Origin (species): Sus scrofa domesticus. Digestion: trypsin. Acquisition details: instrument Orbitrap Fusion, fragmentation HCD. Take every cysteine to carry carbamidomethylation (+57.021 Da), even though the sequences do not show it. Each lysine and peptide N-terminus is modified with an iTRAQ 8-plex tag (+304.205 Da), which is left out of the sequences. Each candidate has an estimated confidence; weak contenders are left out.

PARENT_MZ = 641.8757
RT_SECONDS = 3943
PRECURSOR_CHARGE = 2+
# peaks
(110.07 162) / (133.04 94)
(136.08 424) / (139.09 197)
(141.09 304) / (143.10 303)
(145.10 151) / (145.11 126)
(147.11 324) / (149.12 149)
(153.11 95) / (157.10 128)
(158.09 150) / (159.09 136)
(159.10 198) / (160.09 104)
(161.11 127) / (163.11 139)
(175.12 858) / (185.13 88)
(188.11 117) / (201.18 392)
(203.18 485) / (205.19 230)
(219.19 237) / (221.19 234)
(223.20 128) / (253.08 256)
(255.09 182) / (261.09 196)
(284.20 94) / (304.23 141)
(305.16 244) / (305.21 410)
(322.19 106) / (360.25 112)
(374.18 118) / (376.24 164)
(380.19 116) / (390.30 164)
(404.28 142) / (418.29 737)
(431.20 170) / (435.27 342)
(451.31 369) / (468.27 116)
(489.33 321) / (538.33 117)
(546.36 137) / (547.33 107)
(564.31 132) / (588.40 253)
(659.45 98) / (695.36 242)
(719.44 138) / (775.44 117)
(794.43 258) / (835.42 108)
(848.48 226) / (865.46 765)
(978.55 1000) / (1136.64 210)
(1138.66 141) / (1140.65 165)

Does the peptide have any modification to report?
None.

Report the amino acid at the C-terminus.
R, that is, arginine.

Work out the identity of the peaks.
175.12 -> y1; 322.19 -> y2; 435.27 -> y3; 564.31 -> y4; 695.36 -> y5; 794.43 -> y6; 865.46 -> y7; 418.29 -> b1; 489.33 -> b2; 588.40 -> b3; 719.44 -> b4; 848.48 -> b5; 158.09 -> y1-NH3; 305.16 -> y2-NH3; 390.30 -> a1; 374.18 -> int MEL; 431.20 -> int AVME

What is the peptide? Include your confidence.
IAVMELFR
Conf.: 99%

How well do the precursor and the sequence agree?
The computed m/z is 641.8784; the error is therefore -4.2 ppm.

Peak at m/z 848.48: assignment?
Ion: b5. m/z: 848.48. Corresponds to the first 5 residues (IAVME), charge 1+.

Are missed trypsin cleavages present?
Zero missed sites.